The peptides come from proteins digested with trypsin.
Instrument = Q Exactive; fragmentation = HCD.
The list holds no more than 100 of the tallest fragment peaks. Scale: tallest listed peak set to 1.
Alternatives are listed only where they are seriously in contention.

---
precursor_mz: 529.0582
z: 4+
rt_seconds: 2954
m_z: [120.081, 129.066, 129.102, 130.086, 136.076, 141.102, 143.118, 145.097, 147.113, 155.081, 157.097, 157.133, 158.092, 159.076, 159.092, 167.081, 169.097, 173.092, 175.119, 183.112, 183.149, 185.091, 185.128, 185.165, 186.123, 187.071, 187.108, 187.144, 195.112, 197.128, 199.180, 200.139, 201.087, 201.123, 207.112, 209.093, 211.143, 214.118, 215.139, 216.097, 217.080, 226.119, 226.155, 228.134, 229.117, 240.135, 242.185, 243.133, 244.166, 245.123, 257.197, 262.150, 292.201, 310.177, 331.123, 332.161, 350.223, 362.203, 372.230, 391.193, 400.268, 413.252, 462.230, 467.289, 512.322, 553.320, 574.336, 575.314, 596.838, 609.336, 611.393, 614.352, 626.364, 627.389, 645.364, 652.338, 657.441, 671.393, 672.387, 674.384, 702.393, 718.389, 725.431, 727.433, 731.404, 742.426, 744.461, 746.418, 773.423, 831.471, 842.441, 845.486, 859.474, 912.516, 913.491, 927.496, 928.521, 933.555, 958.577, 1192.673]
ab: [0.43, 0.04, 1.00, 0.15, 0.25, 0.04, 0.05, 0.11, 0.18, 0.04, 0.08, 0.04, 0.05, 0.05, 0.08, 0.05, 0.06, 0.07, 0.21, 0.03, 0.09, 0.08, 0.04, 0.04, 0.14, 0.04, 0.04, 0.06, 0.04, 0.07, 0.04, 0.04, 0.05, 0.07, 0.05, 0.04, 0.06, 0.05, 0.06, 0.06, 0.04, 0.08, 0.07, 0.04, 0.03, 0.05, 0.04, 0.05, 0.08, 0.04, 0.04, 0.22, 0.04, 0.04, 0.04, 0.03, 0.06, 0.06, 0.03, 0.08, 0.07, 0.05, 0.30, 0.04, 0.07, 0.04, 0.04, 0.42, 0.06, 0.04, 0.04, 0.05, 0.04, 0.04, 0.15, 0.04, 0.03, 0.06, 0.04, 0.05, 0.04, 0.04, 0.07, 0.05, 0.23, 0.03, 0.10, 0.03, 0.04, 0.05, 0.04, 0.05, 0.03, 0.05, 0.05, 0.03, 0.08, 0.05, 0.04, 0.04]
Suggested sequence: VGKQVVNVPSFIVRLDSQK, high, 99%
Modifications: none | Formula: C95H161N27O27 | Precursor mass error: -0.9 ppm | Intensity explained: 34% | Observed mass: 2112.204 Da | Residues the ladder does not order: V1-G2, K3-Q4, R14-D16, S17-Q18
Marked peaks:
ion	m/z
y1+	147.113
y3+	362.203
y6+	746.418
y7+	845.486
y8+	958.577
y9++	553.320
y10+	1192.673
y10++	596.838
y11++	645.364
b2+	157.097
b4+	413.252
b5+	512.322
b6+	611.393
b7+	725.431
y1-NH3+	130.086
y3-NH3++	173.092
b12-NH3++	626.364
a2+	129.102
a3+	257.197
DSQ internal	331.123
PSF internal	332.161
imm. F	120.081
Likely also present: KKIDELQGVIAESR (3+, m/z 529.30): y1+ 175.119, y2+ 262.150, y3+ 391.193, y4+ 462.230, y5+ 575.314, b5+ 614.352, y6+ 674.384, b6+ 727.433, y7+ 731.404, b8+ 912.516